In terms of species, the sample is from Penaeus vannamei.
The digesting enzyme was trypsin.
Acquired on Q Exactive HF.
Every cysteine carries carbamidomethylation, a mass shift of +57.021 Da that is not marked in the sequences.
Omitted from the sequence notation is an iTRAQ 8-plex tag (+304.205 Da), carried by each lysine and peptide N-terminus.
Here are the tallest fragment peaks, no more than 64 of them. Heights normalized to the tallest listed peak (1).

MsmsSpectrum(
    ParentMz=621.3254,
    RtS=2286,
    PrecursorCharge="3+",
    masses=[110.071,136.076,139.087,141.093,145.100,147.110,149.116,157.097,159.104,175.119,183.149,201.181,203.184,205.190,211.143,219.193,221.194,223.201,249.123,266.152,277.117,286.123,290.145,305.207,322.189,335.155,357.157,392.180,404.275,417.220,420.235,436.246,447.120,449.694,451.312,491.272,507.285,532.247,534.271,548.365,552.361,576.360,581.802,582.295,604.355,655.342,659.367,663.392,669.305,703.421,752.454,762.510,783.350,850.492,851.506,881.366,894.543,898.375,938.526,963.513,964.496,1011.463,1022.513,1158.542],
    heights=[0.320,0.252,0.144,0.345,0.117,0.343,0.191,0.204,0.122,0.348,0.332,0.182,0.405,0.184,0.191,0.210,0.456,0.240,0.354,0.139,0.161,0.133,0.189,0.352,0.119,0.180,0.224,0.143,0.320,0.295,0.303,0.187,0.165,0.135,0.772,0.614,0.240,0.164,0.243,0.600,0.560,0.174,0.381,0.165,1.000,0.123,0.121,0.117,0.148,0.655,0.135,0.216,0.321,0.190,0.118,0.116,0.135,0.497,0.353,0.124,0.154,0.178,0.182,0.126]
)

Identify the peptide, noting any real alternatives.
NSVVFIDNHDNQR
Match confidence: 90%

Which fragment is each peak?
110.07 -> H immonium, 175.12 -> y(1), 335.16 -> y(5)(2+), 392.18 -> y(6)(2+), 417.22 -> y(3), 449.69 -> y(7)(2+), 532.25 -> y(4), 669.31 -> y(5), 783.35 -> y(6), 851.51 -> b(5), 898.38 -> y(7), 1011.46 -> y(8), 1158.54 -> y(9)

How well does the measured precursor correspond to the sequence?
The theoretical m/z is 621.3201, which gives an error of +8.5 ppm.

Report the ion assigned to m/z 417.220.
The peak at m/z 417.220 comes from y(3), that is, the last 3 residues (NQR), charge 1+.